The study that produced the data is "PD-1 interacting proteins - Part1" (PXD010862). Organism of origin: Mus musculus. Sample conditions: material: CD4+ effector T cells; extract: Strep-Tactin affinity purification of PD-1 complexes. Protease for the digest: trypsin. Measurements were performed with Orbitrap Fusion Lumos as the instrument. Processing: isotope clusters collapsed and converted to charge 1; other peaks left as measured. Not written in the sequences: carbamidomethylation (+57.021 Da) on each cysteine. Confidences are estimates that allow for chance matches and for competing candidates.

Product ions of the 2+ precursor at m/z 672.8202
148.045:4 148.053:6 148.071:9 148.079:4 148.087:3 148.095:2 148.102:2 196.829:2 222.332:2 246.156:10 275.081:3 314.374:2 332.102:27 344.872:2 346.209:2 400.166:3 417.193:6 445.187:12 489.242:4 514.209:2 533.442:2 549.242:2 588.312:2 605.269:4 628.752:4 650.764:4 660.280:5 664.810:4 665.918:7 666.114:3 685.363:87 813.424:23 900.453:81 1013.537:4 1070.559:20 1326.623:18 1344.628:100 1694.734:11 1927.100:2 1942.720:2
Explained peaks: p+ at 1344.63; y6+ at 685.36; y8+ at 900.45; b3+ at 332.10; y7+ at 813.42; y10+ at 1070.56; b4+ at 445.19; y2+ at 246.16; a4+ at 417.19; b6+ at 660.28; y9+ at 1013.54; y4+ at 489.24; b2+ at 275.08; b5-H2O+ at 514.21; y5+ at 588.31
Proposed peptide: CNGLSQPVQDAR
P(correct): 99%
PTMs: only the fixed ones
Chemical formula: C53H89N19O20S
Mass error: +0.5 ppm
Matched intensity: 78%
Bonds covered: 8 of 11
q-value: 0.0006
From protein: Programmed cell death protein 1 (Pdcd1, Q02242)
Species: Mus musculus
Observed mass: 1343.626 Da